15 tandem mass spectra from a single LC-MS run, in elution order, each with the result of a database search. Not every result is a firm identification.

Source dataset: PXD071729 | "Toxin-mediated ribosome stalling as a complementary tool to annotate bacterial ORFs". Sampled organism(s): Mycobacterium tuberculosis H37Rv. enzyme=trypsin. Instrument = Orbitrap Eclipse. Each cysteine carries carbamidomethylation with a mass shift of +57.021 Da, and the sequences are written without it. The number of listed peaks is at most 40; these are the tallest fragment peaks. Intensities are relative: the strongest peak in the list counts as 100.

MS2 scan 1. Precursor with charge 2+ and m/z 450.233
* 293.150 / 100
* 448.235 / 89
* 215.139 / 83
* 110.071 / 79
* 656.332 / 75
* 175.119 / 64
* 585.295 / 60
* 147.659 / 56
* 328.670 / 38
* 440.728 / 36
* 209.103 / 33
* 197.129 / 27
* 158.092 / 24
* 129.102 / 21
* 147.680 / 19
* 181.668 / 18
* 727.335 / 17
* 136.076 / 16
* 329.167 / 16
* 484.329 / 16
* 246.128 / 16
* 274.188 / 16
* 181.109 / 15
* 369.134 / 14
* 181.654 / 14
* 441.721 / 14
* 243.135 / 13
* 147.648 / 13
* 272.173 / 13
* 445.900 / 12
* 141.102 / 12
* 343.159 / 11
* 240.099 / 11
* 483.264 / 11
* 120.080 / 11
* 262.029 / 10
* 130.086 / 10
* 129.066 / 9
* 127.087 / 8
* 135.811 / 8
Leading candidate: ELAHCLR as its M+1 isotope (prob. 0.95)
Identified fragments:
m/z 175.119: y1
m/z 448.235: y3
m/z 585.295: y4
m/z 293.150: y4^2
m/z 656.332: y5
m/z 328.670: y5^2
m/z 243.135: b2
m/z 158.092: y1-NH3
m/z 215.139: a2
m/z 440.728: precursor-H2O^2
m/z 181.109: int AH-CO
m/z 209.103: int AH
m/z 369.134: int AHC
m/z 110.071: Imm-H

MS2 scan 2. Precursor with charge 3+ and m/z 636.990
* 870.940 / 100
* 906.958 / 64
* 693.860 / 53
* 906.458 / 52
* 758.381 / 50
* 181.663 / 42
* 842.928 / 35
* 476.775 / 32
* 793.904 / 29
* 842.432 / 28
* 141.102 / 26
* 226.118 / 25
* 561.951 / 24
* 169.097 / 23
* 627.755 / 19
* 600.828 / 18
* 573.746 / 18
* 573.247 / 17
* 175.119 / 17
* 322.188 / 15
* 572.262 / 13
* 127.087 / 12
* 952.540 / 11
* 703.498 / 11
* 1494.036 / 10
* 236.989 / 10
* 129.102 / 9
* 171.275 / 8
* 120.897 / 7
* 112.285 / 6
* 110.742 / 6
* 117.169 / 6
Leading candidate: PAGPAEGESSRPAQGAATVR (prob. 0.90)
Identified fragments:
m/z 175.119: y1
m/z 600.828: y12^2
m/z 693.860: y14^2
m/z 758.381: y15^2
m/z 793.904: y16^2
m/z 842.432: y17^2
m/z 561.951: y17^3
m/z 870.940: y18^2
m/z 906.458: y19^2
m/z 169.097: b2
m/z 226.118: b3
m/z 141.102: a2
m/z 842.928: y17^2+i
m/z 906.958: y19^2+i

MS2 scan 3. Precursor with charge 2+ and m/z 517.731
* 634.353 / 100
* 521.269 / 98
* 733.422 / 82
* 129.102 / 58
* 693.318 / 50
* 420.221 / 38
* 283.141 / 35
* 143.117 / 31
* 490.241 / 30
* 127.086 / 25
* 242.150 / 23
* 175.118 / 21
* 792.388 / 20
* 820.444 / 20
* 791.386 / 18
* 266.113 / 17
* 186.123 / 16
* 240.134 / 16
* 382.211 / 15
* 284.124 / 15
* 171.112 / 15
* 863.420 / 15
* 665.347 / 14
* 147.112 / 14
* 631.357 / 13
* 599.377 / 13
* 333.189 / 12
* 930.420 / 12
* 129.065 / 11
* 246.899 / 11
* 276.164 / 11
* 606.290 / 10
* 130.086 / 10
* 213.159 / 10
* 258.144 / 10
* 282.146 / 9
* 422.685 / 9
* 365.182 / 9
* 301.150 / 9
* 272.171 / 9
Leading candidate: not identified

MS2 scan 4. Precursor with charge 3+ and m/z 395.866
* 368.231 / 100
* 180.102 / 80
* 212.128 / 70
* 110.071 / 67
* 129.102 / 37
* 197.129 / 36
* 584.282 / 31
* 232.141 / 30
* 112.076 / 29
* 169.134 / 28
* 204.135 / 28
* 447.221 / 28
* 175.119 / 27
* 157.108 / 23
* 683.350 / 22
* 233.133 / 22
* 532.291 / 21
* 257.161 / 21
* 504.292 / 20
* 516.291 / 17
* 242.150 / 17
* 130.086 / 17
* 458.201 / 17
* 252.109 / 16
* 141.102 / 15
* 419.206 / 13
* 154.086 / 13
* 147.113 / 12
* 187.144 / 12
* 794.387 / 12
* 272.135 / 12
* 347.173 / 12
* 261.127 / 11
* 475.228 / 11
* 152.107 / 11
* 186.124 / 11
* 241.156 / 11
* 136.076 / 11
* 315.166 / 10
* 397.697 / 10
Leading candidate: NTHPFLQDGR as its M+1 isotope (prob. 0.60)
Identified fragments:
m/z 175.119: y1
m/z 232.141: y2
m/z 347.173: y3
m/z 475.228: y4
m/z 157.108: y1-H2O
m/z 458.201: y4-NH3
m/z 110.071: Imm-H

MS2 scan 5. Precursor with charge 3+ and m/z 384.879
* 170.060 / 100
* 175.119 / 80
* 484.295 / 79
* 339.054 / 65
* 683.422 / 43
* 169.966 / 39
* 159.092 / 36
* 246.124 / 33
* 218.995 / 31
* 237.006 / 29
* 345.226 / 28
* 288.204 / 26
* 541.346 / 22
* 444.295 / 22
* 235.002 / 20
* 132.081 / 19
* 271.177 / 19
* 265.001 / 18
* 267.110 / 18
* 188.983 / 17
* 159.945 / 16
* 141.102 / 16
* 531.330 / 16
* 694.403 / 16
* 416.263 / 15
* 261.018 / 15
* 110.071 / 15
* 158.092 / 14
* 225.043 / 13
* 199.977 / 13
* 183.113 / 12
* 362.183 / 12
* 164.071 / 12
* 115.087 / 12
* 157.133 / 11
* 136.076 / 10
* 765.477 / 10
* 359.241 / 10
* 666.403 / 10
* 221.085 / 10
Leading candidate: HELQNEILR as its M+1 isotope (prob. 0.45)
Identified fragments:
m/z 175.119: y1
m/z 288.204: y2
m/z 267.110: b2
m/z 158.092: y1-NH3
m/z 271.177: y2-NH3
m/z 362.183: b3-H2O
m/z 110.071: Imm-H

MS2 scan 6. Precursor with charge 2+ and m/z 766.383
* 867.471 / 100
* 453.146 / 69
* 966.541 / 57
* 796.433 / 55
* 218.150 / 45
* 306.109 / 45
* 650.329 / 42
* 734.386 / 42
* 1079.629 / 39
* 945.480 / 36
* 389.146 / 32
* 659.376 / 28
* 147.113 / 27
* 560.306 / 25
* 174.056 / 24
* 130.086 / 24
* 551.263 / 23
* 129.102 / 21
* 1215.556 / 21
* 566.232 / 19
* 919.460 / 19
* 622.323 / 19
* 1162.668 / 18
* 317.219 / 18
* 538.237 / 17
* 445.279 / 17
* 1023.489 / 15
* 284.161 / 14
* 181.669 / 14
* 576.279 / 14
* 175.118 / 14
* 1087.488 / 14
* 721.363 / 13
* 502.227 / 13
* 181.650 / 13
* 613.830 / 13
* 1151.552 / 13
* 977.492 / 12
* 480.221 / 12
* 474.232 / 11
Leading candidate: SW[+31.9898]M[+15.9949]LVAHVDQVAK (prob. 0.90)
Identified fragments:
m/z 147.113: y1
m/z 218.150: y2
m/z 317.219: y3
m/z 445.279: y4
m/z 560.306: y5
m/z 659.376: y6
m/z 796.433: y7
m/z 867.471: y8
m/z 966.541: y9
m/z 1079.629: y10
m/z 613.830: y11^2
m/z 306.109: b2
m/z 453.146: b3
m/z 566.232: b4
m/z 1087.488: b9
m/z 1215.556: b10
m/z 129.102: y1-H2O
m/z 130.086: y1-NH3
m/z 1162.668: y11-CH4SO
m/z 389.146: b3-CH4SO
m/z 1023.489: b9-CH4SO
m/z 1151.552: b10-CH4SO
m/z 538.237: a4
m/z 734.386: precursor-CH4SO^2
m/z 480.221: int HVDQ

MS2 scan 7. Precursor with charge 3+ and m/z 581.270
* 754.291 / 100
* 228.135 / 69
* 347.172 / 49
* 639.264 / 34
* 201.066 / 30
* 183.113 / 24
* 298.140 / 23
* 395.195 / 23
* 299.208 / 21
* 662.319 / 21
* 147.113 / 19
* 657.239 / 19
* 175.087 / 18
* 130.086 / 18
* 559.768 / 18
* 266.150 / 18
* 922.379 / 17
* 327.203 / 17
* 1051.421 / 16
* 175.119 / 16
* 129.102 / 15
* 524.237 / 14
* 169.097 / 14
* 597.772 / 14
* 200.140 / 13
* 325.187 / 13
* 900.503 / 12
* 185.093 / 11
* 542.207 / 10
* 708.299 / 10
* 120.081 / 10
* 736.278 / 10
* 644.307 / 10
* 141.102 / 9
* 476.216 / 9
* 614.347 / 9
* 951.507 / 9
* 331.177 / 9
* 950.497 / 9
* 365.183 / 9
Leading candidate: AGVVPPAEEDDPAEW[+31.9898]K (prob. 0.40)
Identified fragments:
m/z 147.113: y1
m/z 365.183: y2
m/z 662.319: y5
m/z 708.299: y12^2
m/z 228.135: b3
m/z 327.203: b4
m/z 129.102: y1-H2O
m/z 130.086: y1-NH3
m/z 347.172: y2-H2O
m/z 476.216: y3-H2O
m/z 644.307: y5-H2O
m/z 200.140: a3
m/z 299.208: a4
m/z 266.150: int PPA
m/z 298.140: int PAE
m/z 395.195: int PPAE
m/z 524.237: int PPAEE
m/z 542.207: int PAEED
m/z 639.264: int PPAEED
m/z 657.239: int PAEEDD

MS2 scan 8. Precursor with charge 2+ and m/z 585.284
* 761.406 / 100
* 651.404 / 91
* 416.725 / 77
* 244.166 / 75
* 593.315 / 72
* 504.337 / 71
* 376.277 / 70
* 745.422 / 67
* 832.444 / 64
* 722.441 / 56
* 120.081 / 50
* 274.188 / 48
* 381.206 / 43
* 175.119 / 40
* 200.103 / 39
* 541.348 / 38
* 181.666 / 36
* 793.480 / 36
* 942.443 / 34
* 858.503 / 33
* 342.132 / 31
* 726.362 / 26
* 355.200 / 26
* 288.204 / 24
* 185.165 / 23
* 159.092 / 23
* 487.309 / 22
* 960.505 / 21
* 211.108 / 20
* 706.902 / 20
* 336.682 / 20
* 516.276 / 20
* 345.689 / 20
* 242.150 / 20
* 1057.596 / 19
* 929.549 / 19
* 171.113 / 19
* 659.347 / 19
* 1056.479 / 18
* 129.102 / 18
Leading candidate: LNTDW[+3.9949]FDVR (prob. 0.70)
Identified fragments:
m/z 175.119: y1
m/z 274.188: y2
m/z 726.362: y5
m/z 942.443: y7
m/z 1056.479: y8
m/z 211.108: b2-NH3
m/z 120.081: Imm-F
m/z 159.092: Imm-W

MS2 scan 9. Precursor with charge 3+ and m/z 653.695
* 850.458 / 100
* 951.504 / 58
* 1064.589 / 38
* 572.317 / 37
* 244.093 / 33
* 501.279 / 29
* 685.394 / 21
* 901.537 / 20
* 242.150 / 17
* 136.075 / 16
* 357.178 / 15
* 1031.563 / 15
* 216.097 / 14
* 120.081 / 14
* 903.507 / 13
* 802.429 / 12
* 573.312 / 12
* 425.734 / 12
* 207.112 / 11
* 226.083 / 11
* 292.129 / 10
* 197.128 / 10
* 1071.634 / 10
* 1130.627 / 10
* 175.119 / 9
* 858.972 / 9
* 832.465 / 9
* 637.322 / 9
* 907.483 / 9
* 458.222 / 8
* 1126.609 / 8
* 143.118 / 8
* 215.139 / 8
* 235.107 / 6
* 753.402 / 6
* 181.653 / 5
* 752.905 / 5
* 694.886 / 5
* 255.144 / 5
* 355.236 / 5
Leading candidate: AAVLTDEKVQAFLAGATPR as its M+1 isotope (prob. 0.99)
Identified fragments:
m/z 175.119: y1
m/z 501.279: y5
m/z 572.317: y6
m/z 685.394: y7
m/z 832.465: y8
m/z 903.507: y9
m/z 1031.563: y10
m/z 1130.627: y11
m/z 802.429: y15^2
m/z 858.972: y16^2
m/z 242.150: b3
m/z 355.236: b4
m/z 1126.609: b11
m/z 255.144: y2-NH3
m/z 850.458: y16-NH3^2
m/z 197.128: int LT-H2O
m/z 215.139: int LT
m/z 120.081: Imm-F

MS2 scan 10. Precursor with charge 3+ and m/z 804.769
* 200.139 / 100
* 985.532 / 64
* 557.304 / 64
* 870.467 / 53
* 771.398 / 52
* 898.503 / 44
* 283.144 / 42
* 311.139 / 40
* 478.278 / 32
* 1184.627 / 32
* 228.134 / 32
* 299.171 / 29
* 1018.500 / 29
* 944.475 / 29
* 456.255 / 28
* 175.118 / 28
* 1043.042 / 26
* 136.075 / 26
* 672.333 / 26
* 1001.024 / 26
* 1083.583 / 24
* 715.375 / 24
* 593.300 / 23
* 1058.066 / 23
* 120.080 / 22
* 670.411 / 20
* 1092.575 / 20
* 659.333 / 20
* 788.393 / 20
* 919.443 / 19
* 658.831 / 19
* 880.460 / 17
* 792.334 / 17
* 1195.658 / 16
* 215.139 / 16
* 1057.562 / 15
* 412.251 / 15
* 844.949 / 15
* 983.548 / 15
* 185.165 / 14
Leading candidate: LGQLLSQDRW[+3.9949]DLIVVDTPPSR (prob. 0.80)
Identified fragments:
m/z 175.118: y1
m/z 456.255: y4
m/z 557.304: y5
m/z 672.333: y6
m/z 771.398: y7
m/z 870.467: y8
m/z 983.548: y9
m/z 944.475: y16^2
m/z 1001.024: y17^2
m/z 1057.562: y18^2
m/z 299.171: b3
m/z 412.251: b4
m/z 658.831: b11^2
m/z 715.375: b12^2
m/z 659.333: b11^2+i
m/z 1058.066: y18^2+i

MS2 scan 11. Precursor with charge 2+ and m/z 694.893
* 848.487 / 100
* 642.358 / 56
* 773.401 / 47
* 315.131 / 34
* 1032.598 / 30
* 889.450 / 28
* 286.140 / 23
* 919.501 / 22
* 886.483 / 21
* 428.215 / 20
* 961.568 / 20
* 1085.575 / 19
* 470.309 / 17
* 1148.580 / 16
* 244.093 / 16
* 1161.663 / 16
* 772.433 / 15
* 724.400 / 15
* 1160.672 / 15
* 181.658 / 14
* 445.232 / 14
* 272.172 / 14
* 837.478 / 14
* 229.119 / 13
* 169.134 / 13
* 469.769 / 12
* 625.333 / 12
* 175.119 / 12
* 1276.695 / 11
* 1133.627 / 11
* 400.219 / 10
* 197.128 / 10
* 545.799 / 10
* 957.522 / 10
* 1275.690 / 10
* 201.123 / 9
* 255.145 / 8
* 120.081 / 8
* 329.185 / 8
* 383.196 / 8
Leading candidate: IDGAALPW[+3.9949]SLTLK (prob. 0.80)
Identified fragments:
m/z 848.487: y7
m/z 961.568: y8
m/z 1032.598: y9
m/z 1160.672: y11
m/z 1275.690: y12
m/z 229.119: b2
m/z 286.140: b3
m/z 428.215: b5
m/z 201.123: a2
m/z 400.219: a5
m/z 244.093: int DGA
m/z 315.131: int DGAA
m/z 1276.695: y12+i

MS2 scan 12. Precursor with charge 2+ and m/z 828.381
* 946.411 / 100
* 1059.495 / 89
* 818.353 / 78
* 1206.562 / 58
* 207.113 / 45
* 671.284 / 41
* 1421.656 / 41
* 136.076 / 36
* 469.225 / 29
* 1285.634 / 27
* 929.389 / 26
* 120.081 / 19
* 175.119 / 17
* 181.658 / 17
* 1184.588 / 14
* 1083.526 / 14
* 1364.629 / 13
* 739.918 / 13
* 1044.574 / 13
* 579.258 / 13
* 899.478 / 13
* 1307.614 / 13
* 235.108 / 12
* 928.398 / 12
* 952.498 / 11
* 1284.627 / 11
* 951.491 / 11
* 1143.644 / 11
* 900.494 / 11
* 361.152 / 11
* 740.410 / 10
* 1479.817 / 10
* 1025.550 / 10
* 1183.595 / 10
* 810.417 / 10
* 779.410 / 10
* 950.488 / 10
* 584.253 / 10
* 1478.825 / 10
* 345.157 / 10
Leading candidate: AYGGTFLQFSDYMR (prob. 0.99)
Identified fragments:
m/z 175.119: y1
m/z 469.225: y3
m/z 584.253: y4
m/z 671.284: y5
m/z 818.353: y6
m/z 946.411: y7
m/z 1059.495: y8
m/z 1206.562: y9
m/z 1307.614: y10
m/z 1364.629: y11
m/z 1421.656: y12
m/z 235.108: b2
m/z 928.398: y7-H2O
m/z 929.389: y7-NH3
m/z 579.258: b6-H2O
m/z 207.113: a2
m/z 120.081: Imm-F
m/z 136.076: Imm-Y

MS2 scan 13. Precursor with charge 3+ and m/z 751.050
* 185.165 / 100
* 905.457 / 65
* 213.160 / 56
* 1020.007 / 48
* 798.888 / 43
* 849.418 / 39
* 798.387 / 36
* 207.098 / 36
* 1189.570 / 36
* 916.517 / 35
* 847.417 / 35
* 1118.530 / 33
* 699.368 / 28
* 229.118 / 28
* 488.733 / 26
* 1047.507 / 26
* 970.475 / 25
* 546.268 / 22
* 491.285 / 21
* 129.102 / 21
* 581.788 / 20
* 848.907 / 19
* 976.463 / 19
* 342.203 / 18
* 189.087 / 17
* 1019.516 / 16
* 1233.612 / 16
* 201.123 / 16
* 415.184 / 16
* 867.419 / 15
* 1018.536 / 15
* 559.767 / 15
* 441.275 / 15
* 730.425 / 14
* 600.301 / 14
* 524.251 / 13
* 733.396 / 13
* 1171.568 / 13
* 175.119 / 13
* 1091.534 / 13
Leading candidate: LVVELTPDEAAALGDELKGVTS, carrying an aluminium ion in place of three protons (+23.958 Da) at an undetermined site (prob. 0.40)
Identified fragments:
m/z 207.098: y2
m/z 491.285: y5
m/z 733.396: y7
m/z 905.457: y9
m/z 1018.536: y10
m/z 798.888: y16^2
m/z 970.475: y19^2
m/z 1020.007: y20^2
m/z 213.160: b2
m/z 441.275: b4
m/z 1091.534: b10
m/z 1233.612: b12
m/z 189.087: y2-H2O
m/z 185.165: a2
m/z 201.123: int VT
m/z 229.118: int VE
m/z 342.203: int VEL
m/z 415.184: int LGDE

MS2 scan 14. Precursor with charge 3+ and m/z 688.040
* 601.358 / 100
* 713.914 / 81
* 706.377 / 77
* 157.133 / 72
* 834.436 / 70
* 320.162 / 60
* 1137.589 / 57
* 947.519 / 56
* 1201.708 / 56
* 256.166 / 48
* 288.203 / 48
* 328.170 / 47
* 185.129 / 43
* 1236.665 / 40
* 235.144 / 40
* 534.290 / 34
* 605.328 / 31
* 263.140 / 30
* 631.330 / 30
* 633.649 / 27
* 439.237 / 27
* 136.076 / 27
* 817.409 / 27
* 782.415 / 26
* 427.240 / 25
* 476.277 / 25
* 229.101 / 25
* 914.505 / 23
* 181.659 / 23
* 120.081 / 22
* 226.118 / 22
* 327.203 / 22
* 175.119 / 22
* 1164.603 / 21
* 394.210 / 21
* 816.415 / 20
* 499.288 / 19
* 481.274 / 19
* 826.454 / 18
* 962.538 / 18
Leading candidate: ALAAATPMVVW[+3.9949]LQTASTQAK (prob. 0.90)
Identified fragments:
m/z 534.290: y5
m/z 605.328: y6
m/z 706.377: y7
m/z 834.436: y8
m/z 947.519: y9
m/z 1137.589: y10
m/z 1236.665: y11
m/z 782.415: y14^2
m/z 185.129: b2
m/z 256.166: b3
m/z 327.203: b4
m/z 499.288: b6
m/z 826.454: b9
m/z 816.415: y8-H2O
m/z 817.409: y8-NH3
m/z 481.274: b6-H2O
m/z 157.133: a2
m/z 229.101: int PM
m/z 328.170: int PMV
m/z 427.240: int PMVV

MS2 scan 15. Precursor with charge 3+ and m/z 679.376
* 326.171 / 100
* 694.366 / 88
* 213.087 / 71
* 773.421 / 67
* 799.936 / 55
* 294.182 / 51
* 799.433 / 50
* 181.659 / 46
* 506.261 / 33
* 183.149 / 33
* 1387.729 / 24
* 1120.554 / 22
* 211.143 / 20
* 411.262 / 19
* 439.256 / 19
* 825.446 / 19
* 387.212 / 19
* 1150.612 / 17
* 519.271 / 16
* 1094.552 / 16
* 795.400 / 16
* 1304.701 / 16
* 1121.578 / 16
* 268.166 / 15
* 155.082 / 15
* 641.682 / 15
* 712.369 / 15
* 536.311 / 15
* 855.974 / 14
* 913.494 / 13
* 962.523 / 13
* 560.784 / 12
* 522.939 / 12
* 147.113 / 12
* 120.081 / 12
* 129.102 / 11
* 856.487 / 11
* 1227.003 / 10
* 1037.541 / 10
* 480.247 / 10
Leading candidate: LPDIPIPGLPDIPGLPDFK with a sodium ion in place of a proton (+21.982 Da); the site is not settled (prob. 0.90)
Identified fragments:
m/z 147.113: y1
m/z 294.182: y2
m/z 506.261: y4
m/z 773.421: y7
m/z 387.212: y7^2
m/z 1120.554: y10
m/z 560.784: y10^2
m/z 1387.729: y13
m/z 694.366: y13^2
m/z 799.433: y15^2
m/z 855.974: y16^2
m/z 913.494: y17^2
m/z 641.682: y18^3
m/z 211.143: b2
m/z 326.171: b3
m/z 439.256: b4
m/z 536.311: b5
m/z 1150.612: b11
m/z 129.102: y1-H2O
m/z 183.149: a2
m/z 411.262: a4
m/z 155.082: int PG
m/z 213.087: int PD
m/z 268.166: int IPG
m/z 480.247: int PGLPD
m/z 120.081: Imm-F
m/z 799.936: y15^2+i